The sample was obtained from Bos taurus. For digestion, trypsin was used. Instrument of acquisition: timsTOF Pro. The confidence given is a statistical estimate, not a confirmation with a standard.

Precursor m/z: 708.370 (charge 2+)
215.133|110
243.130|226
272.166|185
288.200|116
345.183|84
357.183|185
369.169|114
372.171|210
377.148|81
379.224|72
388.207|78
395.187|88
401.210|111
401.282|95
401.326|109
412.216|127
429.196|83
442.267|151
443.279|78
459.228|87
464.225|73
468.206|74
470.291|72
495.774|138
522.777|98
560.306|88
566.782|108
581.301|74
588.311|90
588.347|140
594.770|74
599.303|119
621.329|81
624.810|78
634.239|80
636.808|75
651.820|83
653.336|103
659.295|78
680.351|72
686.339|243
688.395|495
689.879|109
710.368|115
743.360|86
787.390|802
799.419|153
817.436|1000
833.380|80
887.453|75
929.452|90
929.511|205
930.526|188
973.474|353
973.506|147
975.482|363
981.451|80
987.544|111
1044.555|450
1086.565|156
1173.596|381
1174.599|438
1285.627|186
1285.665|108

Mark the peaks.
m/z 288.200: y2 +LR
m/z 401.282: y3 +L
m/z 688.395: y6 +TEG
m/z 817.436: y7 +E
m/z 930.526: y8 +L
m/z 987.544: y9 +G
m/z 1044.555: y10 +G
m/z 522.777: y10++
m/z 1173.596: y11 +E
m/z 651.820: y12++ +E
m/z 243.130: b2 +IE
m/z 372.171: b3 +E
m/z 429.196: b4 +G
m/z 599.303: b6 +GL
m/z 799.419: y7-H2O
m/z 1285.627: y12-NH3
m/z 468.206: b5-H2O
m/z 581.301: b6-H2O
m/z 1174.599: y11 isotope

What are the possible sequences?
IEEGGLETEGLLR - 99%
Probably co-isolated: GGTLLSVTGEVEPR, charge 2, m/z 707.88; its peaks: y3 401.210, y6 686.339, y7 787.390, y10 1086.565